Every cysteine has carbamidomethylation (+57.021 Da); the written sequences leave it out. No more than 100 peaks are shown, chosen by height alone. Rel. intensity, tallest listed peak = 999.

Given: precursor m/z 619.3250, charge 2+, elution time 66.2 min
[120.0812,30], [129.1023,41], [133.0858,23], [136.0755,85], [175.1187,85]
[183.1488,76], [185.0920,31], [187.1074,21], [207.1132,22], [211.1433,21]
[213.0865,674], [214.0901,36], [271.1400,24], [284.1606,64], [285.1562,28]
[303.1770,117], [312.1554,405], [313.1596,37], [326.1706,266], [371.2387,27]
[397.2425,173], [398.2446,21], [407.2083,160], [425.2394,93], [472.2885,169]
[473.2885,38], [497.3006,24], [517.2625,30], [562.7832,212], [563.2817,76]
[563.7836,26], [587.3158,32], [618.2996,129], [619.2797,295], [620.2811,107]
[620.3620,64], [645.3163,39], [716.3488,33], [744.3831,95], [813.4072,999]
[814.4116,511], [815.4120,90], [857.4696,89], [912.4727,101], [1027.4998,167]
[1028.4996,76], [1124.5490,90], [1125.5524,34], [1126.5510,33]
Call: IPDVPEDTPVR 0.99
Molecular formula: C54H88N14O19
Theoretical neutral mass: 1236.6350 Da
Explained intensity: 79%
Backbone bonds with an ion: 9 of 10
Fragment matches: 175.1187 -> y1 | 183.1488 -> a2 | 185.0920 -> internal PD-CO | 211.1433 -> b2 | 213.0865 -> internal PD | 214.0901 -> internal PD 13C | 285.1562 -> y5-H2O^2+ | 312.1554 -> internal PDV | 313.1596 -> internal PDV 13C | 326.1706 -> b3 | 371.2387 -> y3 | 397.2425 -> a4 | 398.2446 -> a4 13C | 407.2083 -> y7^2+ | 425.2394 -> b4 | 472.2885 -> y4 | 473.2885 -> y4 13C | 562.7832 -> y10^2+ | 563.2817 -> y10^2+ 13C | 563.7836 -> y10^2+ 13C2 | 587.3158 -> y5 | 716.3488 -> y6 | 813.4072 -> y7 | 814.4116 -> y7 13C | 815.4120 -> y7 13C2 | 912.4727 -> y8 | 1027.4998 -> y9 | 1028.4996 -> y9 13C | 1124.5490 -> y10 | 1125.5524 -> y10 13C | 1126.5510 -> y10 13C2

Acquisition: The proteins were cleaved with trypsin. Acquired on Q Exactive HF with HCD.